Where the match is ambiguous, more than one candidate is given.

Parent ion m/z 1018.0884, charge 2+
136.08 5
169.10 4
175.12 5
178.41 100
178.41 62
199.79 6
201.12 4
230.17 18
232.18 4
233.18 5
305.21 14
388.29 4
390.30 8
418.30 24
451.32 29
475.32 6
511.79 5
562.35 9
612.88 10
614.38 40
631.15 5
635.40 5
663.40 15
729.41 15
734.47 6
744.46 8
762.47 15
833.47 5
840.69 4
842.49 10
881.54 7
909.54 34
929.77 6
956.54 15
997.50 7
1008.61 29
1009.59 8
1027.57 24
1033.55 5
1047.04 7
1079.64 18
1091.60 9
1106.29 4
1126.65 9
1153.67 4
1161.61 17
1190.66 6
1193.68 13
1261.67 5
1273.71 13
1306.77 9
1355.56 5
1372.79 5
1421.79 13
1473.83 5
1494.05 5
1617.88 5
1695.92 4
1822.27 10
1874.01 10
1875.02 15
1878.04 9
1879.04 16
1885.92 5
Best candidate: [TMTpro]-LGSTVFVANLDYK[TMTpro] (99%)
Modified residues: a TMTpro tag on the N-terminus and a TMTpro tag on K13
Molecular formula: C82[13C]14H153N17[15N]4O26
Monoisotopic mass: 2034.1647 Da
Mass error: -1.2 ppm
Share of listed intensity explained: 51%
Cleavages seen: 12 of 12
Observed mass: 2034.162 Da
Peak annotations:
614.38 y2
909.54 b6
451.32 y1
1008.61 b7
418.30 b1
1027.57 y6
1079.64 b8
663.40 b4
729.41 y3
956.54 y5
762.47 b5
305.21 tag ion
1273.71 y8
1193.68 b9
1421.79 b11
842.49 y4
1306.77 b10
1126.65 y7
562.35 b3
390.30 a1
744.46 b5-H2O
881.54 a6
734.47 a5
475.32 b2
1617.88 y12
1372.79 y9
136.08 Y immonium
1473.83 y10
635.40 a4
201.12 internal TV

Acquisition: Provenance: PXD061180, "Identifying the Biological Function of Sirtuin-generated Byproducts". The analysed material came from Homo sapiens. The sample: strain: HCT116; material: cell lysate; extract: soluble fraction after 48-58 °C heat gradient; multiplexed treatments: water control, O-acetyl-ADP-ribose, ADP-ribose, nicotinamide, NAD, AMP (1 mM each). The proteins had been digested by trypsin. For these measurements the instrument was Orbitrap Fusion Lumos and fragmentation was done by HCD.